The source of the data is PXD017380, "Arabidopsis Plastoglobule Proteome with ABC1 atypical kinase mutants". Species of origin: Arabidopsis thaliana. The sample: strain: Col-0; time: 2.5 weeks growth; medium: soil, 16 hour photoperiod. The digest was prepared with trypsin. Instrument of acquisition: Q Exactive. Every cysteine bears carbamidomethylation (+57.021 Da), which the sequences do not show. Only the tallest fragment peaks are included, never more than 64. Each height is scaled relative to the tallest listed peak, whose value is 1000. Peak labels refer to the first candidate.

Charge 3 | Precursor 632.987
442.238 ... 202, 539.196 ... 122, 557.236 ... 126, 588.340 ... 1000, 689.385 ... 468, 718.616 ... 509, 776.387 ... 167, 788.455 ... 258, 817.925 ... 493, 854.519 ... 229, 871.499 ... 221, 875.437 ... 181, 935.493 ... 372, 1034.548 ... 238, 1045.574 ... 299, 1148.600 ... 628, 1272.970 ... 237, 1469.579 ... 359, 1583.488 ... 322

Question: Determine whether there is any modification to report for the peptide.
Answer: Yes. The peptide carries the following: oxidation on M10.

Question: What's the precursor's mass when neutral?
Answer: Computed: 1895.939 Da. Method: (m/z − 1.00728) × 3.

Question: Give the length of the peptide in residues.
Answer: 17 residues long.

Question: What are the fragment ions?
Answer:
mz,ion
588.340,y5
689.385,y6
788.455,y7
935.493,y8
1034.548,y9
1148.600,y10
817.925,y15 2+
875.437,y16 2+

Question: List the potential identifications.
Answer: FDATSNLNVM[Oxidation]VTPTDKK
Match probability: 99%

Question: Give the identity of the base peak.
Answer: What appears at m/z 588.340 is y5, namely the last 5 residues (PTDKK), charge 1+.

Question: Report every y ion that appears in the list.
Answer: y5, y6, y7, y8, y9, y10, y15 and y16.

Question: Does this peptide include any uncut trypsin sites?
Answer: Missed cleavages: 1; C-terminal to K16.